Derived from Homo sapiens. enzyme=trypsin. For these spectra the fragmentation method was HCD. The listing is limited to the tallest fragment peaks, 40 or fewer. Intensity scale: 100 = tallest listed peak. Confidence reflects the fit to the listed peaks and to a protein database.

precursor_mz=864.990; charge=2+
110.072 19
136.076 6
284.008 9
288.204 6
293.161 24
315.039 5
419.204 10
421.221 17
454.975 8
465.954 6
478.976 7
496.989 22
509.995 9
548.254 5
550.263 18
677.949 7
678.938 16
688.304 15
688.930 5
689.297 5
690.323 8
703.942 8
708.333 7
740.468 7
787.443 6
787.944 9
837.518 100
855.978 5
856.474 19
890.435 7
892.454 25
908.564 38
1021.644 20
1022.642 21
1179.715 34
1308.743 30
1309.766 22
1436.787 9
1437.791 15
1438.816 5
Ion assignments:
* 288.204 = y2 +LR
* 740.468 = y6
* 837.518 = y7 +P
* 908.564 = y8 +A
* 1021.644 = y9 +L
* 1179.715 = y11 +GT
* 1308.743 = y12 +E
* 787.443 = y14^2 +HQ
* 293.161 = b2 +[+42.0106]-LH
* 421.221 = b3 +Q
* 550.263 = b4 +E
* 708.333 = b6 +GT
* 892.454 = b8 +LA
* 690.323 = b6-18
* 855.978 = parent-18^2
* 856.474 = parent-17^2
* 110.072 = imm. H
* 787.944 = y14^2 M+1
* 1022.642 = y9 M+1
Candidate: [+42.0106]-LHQEGTLAPPILELR [99%]
Calculated monoisotopic mass: 1727.9570 Da
Share of listed intensity explained: 67%
Organism: Homo sapiens
Observed mass: 1727.965 Da